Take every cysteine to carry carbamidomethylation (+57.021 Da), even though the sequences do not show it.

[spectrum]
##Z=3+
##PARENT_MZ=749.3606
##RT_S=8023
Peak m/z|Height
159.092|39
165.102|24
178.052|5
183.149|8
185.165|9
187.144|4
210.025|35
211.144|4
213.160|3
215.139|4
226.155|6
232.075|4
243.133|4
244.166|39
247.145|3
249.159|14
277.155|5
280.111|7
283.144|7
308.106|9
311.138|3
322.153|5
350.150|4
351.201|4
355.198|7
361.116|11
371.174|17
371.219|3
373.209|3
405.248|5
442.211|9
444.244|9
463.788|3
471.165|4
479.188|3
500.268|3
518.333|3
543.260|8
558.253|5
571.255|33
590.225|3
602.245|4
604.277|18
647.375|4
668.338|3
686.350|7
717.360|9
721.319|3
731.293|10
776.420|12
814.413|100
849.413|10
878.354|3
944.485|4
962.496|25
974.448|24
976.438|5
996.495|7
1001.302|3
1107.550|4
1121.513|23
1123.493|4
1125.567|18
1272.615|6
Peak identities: 244.17 is y2+; 373.21 is y3+; 444.24 is y4+; 604.28 is y5+; 717.36 is y6+; 814.41 is y7+; 974.45 is y8+; 1121.51 is y9+; 277.16 is b2+; 405.25 is b3+; 518.33 is b4+; 647.38 is b5+; 776.42 is b6+; 962.50 is b7+; 1125.57 is b8+; 1272.62 is b9+; 226.16 is y2-H2O+; 355.20 is y3-H2O+; 944.49 is b7-H2O+; 1107.55 is b8-H2O+; 249.16 is a2+; 183.15 is internal-PL-CO; 211.14 is internal-PL; 215.14 is internal-LE-CO; 232.08 is internal-CA; 243.13 is internal-LE; 280.11 is internal-FC-CO; 283.14 is internal-YF-CO; 308.11 is internal-FC; 311.14 is internal-YF; 322.15 is internal-WY-CO; 350.15 is internal-WY; 361.12 is internal-CAE; 371.17 is internal-CPL; 442.21 is internal-PLCA; 500.27 is internal-KLEE; 558.25 is internal-LEEW; 571.26 is internal-PLCAE; 159.09 is immonium W
Rank 1: YLKLEEWYFCPLCAEPK
Match probability: 0.99
Other candidates: none found
Matched intensity: 75%
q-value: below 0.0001
Protein match: Uncharacterized protein (LtaPh_3421600, A0A640KXP7)
Residues: 51-67
Taxon: Leishmania tarentolae

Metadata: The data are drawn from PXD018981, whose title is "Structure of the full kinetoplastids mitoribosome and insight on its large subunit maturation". The study covers Leishmania tarentolae and Trypanosoma cruzi cruzi. Peptides were produced with trypsin as the protease. Which instrument? Q Exactive.